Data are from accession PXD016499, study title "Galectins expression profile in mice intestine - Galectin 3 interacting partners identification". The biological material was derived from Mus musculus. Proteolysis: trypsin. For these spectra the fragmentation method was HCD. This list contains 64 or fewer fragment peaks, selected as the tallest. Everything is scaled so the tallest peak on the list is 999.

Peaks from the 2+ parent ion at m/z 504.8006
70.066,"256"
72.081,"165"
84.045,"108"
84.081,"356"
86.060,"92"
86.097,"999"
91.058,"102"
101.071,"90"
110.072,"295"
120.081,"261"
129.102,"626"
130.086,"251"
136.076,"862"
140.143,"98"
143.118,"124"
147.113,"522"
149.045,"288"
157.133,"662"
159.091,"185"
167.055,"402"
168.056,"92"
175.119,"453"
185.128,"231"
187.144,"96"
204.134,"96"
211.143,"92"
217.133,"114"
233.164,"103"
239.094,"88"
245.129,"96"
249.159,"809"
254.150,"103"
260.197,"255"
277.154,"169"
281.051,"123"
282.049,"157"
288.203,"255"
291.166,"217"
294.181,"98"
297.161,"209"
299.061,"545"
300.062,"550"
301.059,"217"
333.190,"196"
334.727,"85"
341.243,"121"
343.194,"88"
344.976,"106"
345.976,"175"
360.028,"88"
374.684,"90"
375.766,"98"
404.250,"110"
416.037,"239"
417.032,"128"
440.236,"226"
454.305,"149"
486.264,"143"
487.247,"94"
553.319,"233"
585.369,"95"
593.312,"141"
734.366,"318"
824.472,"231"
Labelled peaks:
mz,ion
86.097,imm(L/I)
110.072,imm(H)
157.133,a2
175.119,y1
185.128,b2
343.194,b4
440.236,y4
553.319,y5
824.472,y8
Best candidate: AIGTIIGHAR
How sure: low, 60%
Other contenders: something unlisted [low, 40%]